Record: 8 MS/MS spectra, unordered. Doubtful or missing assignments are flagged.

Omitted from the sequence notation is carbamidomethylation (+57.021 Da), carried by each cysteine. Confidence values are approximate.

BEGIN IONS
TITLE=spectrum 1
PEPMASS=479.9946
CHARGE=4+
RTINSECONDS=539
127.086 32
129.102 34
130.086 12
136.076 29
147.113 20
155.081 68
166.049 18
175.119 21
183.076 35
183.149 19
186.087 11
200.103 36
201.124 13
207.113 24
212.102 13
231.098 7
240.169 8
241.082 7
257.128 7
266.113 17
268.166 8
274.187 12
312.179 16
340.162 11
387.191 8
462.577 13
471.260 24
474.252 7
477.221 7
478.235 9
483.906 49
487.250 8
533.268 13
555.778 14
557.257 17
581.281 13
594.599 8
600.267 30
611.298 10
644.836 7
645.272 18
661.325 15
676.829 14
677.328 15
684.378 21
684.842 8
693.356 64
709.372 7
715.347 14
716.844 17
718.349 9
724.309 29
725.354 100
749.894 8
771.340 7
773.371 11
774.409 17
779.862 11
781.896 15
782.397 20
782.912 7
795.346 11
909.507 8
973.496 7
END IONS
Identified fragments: 175.12 is y1+ +R, 312.18 is y2+ +H, 645.27 is y5+ +GM[Oxidation]E, 773.37 is y6+ +K, 387.19 is y6++, 973.50 is y8+ +SL, 487.25 is y8++, 555.78 is y9++ +H, 676.83 is y11++ +NQ, 725.35 is y12++ +P, 483.91 is y12+++, 781.90 is y13++ +L, 200.10 is b2+ +AQ, 257.13 is b3+ +G, 581.28 is b16+++, 709.37 is y6-CH4SO+, 611.30 is y10-NH3++, 693.36 is y12-CH4SO++, 716.84 is y12-NH3++, 749.89 is y13-CH4SO++, 183.08 is b2-NH3+, 661.33 is b7-NH3+, 268.17 is int GPL, 340.16 is int PNQ, 477.22 is int PNQH, 677.33 is y11++ M+1, 782.40 is y13++ M+1
Putative IDs:
1. AQGPLPNQHSLKGM[Oxidation]EHR with an M+1 precursor (confidence 0.99)
Chemical formula: C80H130N28O25S; Theoretical neutral mass: 1914.9483 Da

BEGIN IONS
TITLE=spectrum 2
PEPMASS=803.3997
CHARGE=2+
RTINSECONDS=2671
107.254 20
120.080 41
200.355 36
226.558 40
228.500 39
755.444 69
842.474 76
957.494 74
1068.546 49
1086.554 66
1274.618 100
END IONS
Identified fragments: 755.44 is y7+, 842.47 is y8+ +S, 957.49 is y9+ +D, 1086.55 is y10+ +E, 1274.62 is y12+ +GM, 1068.55 is y10-H2O+, 120.08 is imm. F
Putative IDs:
1. FAIGMEDSPDLLAAR (confidence 0.90)
Chemical formula: C70H112N18O23S; Theoretical neutral mass: 1604.7868 Da

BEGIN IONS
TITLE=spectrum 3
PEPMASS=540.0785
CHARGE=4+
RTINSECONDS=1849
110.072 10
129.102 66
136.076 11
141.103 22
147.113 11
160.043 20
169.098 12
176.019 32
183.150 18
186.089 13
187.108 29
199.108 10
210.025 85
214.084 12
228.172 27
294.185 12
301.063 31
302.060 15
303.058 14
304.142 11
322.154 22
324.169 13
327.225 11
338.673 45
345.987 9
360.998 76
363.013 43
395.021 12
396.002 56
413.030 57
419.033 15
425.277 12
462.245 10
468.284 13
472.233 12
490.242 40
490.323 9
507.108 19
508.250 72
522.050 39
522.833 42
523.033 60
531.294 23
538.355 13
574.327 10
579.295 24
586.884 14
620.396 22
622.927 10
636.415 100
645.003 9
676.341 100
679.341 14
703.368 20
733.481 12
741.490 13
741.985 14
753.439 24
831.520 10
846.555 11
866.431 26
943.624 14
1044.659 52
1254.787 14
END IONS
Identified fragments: 187.11 is y2+ +PA, 324.17 is y3+ +H, 508.25 is y5+ +PS, 579.30 is y6+ +A, 676.34 is y7+ +P, 338.67 is y7++, 753.44 is y15++, 228.17 is b2+ +VK, 538.36 is b10++, 586.88 is b11++ +P, 636.42 is b12++ +V, 741.49 is b14++ +PL, 169.10 is y2-H2O+, 490.24 is y5-H2O+, 1254.79 is b12-NH3+, 294.19 is int PPV, 304.14 is int PSH-H2O, 322.15 is int PSH, 425.28 is int PTLI, 110.07 is imm. H, 741.99 is b14++ M+1
Putative IDs:
1. VKPTLIAVRPPVPLPAPSHPA (confidence 0.99)
Chemical formula: C102H169N27O24; Theoretical neutral mass: 2156.2834 Da

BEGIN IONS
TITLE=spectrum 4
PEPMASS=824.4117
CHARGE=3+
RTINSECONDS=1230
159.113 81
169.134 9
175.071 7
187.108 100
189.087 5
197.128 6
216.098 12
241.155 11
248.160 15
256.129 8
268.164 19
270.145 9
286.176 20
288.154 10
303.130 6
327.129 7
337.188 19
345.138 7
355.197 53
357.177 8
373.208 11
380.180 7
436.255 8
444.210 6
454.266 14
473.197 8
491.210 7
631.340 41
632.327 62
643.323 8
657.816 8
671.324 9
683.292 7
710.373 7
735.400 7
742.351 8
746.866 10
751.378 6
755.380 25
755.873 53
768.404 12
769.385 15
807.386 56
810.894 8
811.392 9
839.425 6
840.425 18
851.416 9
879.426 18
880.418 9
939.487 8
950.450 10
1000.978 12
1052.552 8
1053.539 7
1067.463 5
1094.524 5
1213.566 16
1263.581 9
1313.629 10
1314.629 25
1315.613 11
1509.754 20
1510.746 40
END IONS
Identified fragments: 248.16 is y2+ +TK, 631.34 is y6+, 768.40 is y7+ +H, 1052.55 is y10+ +NVA, 1313.63 is y12+ +TC, 1509.75 is y14+ +PV, 755.38 is y14++, 187.11 is b2+ +SV, 286.18 is b3+ +V, 373.21 is b4+ +S, 751.38 is y7-NH3+, 746.87 is y14-NH3++, 810.89 is y15-NH3++, 268.16 is b3-H2O+, 355.20 is b4-H2O+, 454.27 is b5-H2O+, 159.11 is a2+, 169.13 is int PV-CO, 175.07 is int SS, 189.09 is int TS, 197.13 is int PV, 216.10 is int SQ, 270.15 is int PAT, 288.15 is int SVT, 303.13 is int SSQ, 811.39 is y15-NH3++ M+1
Putative IDs:
1. SVVSVTSSSQPVTCNVAHPATNTK (confidence 0.90)
Chemical formula: C102H171N31O38S; Theoretical neutral mass: 2470.2122 Da

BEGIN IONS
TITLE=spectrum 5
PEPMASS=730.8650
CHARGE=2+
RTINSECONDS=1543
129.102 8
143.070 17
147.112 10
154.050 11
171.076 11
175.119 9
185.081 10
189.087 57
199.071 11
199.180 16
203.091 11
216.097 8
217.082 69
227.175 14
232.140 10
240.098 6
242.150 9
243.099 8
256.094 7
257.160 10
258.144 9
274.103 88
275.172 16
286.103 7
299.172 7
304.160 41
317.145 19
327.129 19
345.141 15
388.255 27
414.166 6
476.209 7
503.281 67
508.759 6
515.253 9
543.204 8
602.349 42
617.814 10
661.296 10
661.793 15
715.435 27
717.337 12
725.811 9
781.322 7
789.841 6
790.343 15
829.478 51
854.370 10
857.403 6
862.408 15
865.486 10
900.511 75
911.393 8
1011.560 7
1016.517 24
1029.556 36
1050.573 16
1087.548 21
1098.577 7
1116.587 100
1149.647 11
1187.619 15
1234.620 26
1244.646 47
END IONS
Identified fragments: 147.11 is y1+ +K, 275.17 is y2+ +Q, 388.26 is y3+ +L, 503.28 is y4+ +D, 602.35 is y5+ +V, 715.44 is y6+ +L, 829.48 is y7+ +N, 900.51 is y8+ +A, 1029.56 is y9+ +E, 1116.59 is y10+ +S, 1187.62 is y11+ +A, 1244.65 is y12+ +G, 217.08 is b2+ +SE, 274.10 is b3+ +G, 345.14 is b4+ +A, 129.10 is y1-H2O+, 257.16 is y2-H2O+, 258.14 is y2-NH3+, 1098.58 is y10-H2O+, 199.07 is b2-H2O+, 256.09 is b3-H2O+, 327.13 is b4-H2O+, 543.20 is b6-H2O+, 189.09 is a2+, 317.15 is a4+, 216.10 is int GAS, 242.15 is int LQ, 299.17 is int ANL
Putative IDs:
1. SEGASEANLVDLQK (confidence 0.99)
Chemical formula: C60H101N17O25; Theoretical neutral mass: 1459.7155 Da

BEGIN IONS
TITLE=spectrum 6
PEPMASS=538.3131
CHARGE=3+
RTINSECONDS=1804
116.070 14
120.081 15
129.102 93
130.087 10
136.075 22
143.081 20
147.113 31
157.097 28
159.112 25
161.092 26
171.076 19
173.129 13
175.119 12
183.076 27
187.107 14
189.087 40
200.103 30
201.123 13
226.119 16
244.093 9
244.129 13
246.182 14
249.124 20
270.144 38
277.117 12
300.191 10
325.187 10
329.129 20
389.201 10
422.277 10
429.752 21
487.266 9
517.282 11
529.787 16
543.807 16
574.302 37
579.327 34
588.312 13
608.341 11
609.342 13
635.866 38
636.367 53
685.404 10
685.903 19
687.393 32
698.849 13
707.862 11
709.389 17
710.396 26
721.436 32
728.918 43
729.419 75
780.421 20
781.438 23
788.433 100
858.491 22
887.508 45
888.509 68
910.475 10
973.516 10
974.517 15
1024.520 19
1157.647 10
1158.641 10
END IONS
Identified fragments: 175.12 is y1+ +R, 721.44 is y6+, 858.49 is y7+ +H, 429.75 is y7++, 973.52 is y8+ +D, 487.27 is y8++, 543.81 is y9++ +L, 1157.65 is y10+ +A, 579.33 is y10++, 635.87 is y11++ +I, 685.40 is y12++ +V, 728.92 is y13++ +S, 157.10 is b2+ +GV, 244.13 is b3+ +S, 226.12 is b3-H2O+, 325.19 is b4-H2O+, 129.10 is a2+, 300.19 is int SVI, 120.08 is imm. F, 636.37 is y11++ M+1, 729.42 is y13++ M+1, 1158.64 is y10+ M+1
Putative IDs:
1. GVSVIALDHGFTIKR (confidence 0.99)
Chemical formula: C73H121N21O20; Theoretical neutral mass: 1611.9097 Da

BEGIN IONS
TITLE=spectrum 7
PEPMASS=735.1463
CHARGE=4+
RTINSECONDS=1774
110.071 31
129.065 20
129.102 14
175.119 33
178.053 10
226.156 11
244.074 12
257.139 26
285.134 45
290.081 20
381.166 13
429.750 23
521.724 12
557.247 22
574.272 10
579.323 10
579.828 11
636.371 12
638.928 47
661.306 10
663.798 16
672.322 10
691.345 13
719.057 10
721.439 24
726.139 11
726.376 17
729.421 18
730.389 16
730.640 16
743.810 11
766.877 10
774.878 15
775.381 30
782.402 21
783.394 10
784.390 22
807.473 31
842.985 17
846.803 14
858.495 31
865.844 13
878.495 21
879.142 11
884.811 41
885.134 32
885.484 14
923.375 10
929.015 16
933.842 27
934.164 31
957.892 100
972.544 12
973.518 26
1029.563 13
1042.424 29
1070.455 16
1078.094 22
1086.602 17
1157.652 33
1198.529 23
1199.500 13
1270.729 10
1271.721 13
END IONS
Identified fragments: 175.12 is y1+ +R, 721.44 is y6+, 858.50 is y7+ +H, 429.75 is y7++, 973.52 is y8+ +D, 1086.60 is y9+ +L, 1157.65 is y10+ +A, 579.32 is y10++, 1270.73 is y11+ +I, 285.13 is b2+ +HF, 557.25 is b5+ +NTG, 782.40 is b7+ +PK, 381.17 is b3-H2O+, 774.88 is b16-H2O++, 775.38 is b16-NH3++, 257.14 is a2+, 730.39 is p-NH3++++, 110.07 is imm. H, 579.83 is y10++ M+1, 730.64 is p-NH3++++ M+1, 1271.72 is y11+ M+1
Putative IDs:
1. HFNTGPKPNSTAAGVSVIALDHGFTIKR with an M+2 precursor (confidence 0.80)
2. HFNTGPKPN[Deamidated]STAAGVSVIALDHGFTIKR with an M+1 precursor (confidence 0.05)
Deamidation and a 13C precursor both add about 1 Da.

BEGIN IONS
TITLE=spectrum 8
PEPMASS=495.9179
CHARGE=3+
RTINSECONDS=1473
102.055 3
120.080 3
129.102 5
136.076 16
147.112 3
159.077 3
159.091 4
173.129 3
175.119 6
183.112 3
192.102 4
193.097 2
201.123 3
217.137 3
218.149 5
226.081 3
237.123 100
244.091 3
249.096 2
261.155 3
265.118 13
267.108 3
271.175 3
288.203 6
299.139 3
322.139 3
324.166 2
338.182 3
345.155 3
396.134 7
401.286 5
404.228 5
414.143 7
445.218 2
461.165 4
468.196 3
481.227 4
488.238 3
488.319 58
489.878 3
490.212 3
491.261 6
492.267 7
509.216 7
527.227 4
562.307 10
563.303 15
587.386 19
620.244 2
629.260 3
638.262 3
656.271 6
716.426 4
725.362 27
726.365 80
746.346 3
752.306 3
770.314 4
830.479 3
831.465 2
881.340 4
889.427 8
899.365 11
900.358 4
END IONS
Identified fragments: 175.12 is y1+ +R, 288.20 is y2+ +L, 401.29 is y3+ +I, 488.32 is y4+ +S, 587.39 is y5+ +V, 716.43 is y6+ +E, 830.48 is y7+ +N, 267.11 is b2+ +EH, 414.14 is b3+ +M[Oxidation], 527.23 is b4+ +I, 656.27 is b5+ +Q[Deamidated], 770.31 is b6+ +N, 899.37 is b7+ +E, 271.18 is y2-NH3+, 249.10 is b2-H2O+, 396.13 is b3-H2O+, 509.22 is b4-H2O+, 638.26 is b5-H2O+, 752.31 is b6-H2O+, 881.34 is b7-H2O+, 102.06 is a1+
Putative IDs:
1. EHM[Oxidation]IQ[Deamidated]NEVSILR (confidence 0.95)
Chemical formula: C62H104N18O22S; Theoretical neutral mass: 1484.7293 Da

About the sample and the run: The sample was taken from Homo sapiens. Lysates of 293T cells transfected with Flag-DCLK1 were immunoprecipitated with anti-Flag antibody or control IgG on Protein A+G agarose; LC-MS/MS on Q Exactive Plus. Peptides were produced with trypsin as the protease. Note that the data were acquired on Q Exactive Plus with HCD fragmentation.